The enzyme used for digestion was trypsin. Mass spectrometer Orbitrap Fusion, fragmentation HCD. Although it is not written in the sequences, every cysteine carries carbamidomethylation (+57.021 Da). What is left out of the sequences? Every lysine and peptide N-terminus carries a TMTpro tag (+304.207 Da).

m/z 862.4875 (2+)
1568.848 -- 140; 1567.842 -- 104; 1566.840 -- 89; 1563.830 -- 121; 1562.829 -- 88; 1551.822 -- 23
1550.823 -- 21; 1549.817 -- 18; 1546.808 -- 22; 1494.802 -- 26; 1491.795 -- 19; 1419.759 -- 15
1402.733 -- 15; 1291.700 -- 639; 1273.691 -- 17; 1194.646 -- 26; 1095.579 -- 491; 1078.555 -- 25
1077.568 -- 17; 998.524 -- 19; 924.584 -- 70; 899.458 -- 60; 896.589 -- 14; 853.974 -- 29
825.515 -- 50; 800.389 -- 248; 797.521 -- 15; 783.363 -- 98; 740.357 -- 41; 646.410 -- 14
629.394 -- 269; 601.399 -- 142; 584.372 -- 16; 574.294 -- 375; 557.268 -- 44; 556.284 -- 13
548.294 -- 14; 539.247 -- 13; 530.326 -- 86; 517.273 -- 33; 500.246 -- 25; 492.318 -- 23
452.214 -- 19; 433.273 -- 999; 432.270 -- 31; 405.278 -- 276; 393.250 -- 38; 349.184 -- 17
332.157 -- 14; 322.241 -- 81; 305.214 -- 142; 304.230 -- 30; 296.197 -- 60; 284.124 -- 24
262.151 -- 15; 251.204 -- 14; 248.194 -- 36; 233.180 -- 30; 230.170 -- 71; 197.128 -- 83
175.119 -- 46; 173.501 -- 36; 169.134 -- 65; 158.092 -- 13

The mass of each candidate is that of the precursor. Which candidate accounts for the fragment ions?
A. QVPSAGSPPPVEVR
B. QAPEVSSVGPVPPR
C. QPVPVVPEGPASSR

Candidate C, QPVPVVPEGPASSR. In terms of matched b and y ions, the counts are 6 for A, 3 for B and 17 for C.

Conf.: 99%
Interpreted peaks: 158.092 y_1-17, 169.134 internal-PV-28, 175.119 y_1, 197.128 internal-PV, 262.151 y_2, 284.124 internal-PEG, 296.197 internal-VPV, 305.214 intact tag, 332.157 y_3-17, 349.184 y_3, 393.250 internal-PVPV, 405.278 a_1, 433.273 b_1, 452.214 internal-PEGPA, 492.318 internal-PVPVV, 500.246 y_5-17, 517.273 y_5, 530.326 b_2, 539.247 internal-PEGPAS, 548.294 y_11^2+, 556.284 y_6-18, 557.268 y_6-17, 574.294 y_6, 601.399 a_3, 629.394 b_3, 783.363 y_8-17, 797.521 a_5, 800.389 y_8, 825.515 b_5, 853.974 parent-17^2+, 896.589 a_6, 899.458 y_9, 924.584 b_6, 998.524 y_10, 1077.568 y_11-18, 1078.555 y_11-17, 1095.579 y_11, 1194.646 y_12, 1273.691 y_13-18, 1291.700 y_13